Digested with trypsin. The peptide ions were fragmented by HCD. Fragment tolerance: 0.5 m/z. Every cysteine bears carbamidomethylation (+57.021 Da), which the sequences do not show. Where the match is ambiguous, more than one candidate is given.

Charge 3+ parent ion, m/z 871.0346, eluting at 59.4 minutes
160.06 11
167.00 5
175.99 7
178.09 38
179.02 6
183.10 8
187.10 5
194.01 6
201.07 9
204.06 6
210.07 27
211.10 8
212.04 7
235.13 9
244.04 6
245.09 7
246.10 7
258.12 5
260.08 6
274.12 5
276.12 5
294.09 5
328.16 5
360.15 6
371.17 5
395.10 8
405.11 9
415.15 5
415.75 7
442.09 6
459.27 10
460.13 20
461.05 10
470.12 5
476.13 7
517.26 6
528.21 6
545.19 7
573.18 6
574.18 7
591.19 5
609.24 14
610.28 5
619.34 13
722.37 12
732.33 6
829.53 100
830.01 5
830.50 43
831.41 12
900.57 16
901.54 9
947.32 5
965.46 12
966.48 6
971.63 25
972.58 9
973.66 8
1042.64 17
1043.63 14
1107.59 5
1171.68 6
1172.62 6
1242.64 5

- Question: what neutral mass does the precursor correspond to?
  With 1.00728 as the proton mass, (m/z − 1.00728) × 3 = 2610.082 Da.

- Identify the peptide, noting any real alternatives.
  M[Oxidation]SCVDINECDEAEAAAPLCVNAR
Assignment confidence: 99%
Other contenders: none

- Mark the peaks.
  m/z 235.13: b2
m/z 246.10: y2
m/z 360.15: y3
m/z 395.10: b3
m/z 459.27: y4
m/z 591.19: b5-H2O
m/z 609.24: b5
m/z 610.28: b5 13C
m/z 619.34: y5
m/z 722.37: b6
m/z 732.33: y6
m/z 829.53: y7
m/z 900.57: y8
m/z 901.54: y8 13C
m/z 965.46: b8
m/z 966.48: b8 13C
m/z 971.63: y9
m/z 972.58: y9 13C
m/z 1042.64: y10
m/z 1171.68: y11
m/z 1172.62: y11 13C
m/z 1242.64: y12

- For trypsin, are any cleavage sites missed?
  None present.